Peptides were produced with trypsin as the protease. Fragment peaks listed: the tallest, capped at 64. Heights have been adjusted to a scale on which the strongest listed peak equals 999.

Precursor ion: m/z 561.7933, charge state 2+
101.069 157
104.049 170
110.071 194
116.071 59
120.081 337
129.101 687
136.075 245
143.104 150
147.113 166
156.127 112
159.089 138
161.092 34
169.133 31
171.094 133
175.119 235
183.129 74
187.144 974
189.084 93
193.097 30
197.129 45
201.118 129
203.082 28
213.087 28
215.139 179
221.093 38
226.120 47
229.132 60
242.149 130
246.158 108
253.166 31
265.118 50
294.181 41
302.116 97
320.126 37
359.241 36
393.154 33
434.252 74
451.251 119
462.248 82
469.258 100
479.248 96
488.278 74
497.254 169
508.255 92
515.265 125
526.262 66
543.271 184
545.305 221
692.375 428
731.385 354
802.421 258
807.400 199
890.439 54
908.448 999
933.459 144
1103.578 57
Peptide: TITDGFEIAR [firm, 98%]
Monoisotopic mass: 1121.5717 Da | Intensity explained: 42% | Bonds covered: 7 of 9 | Residues the ladder does not order: T1-I2, G5-F6
Fragment annotation:
y1 175.12
y2 246.16
y3 359.24
y4 488.28
y6 692.38
y7 807.40
y8 908.45
b2 215.14
y2-NH3 229.13
y8-H2O 890.44
b2-H2O 197.13
a2 187.14
int DGF 320.13
Imm-F 120.08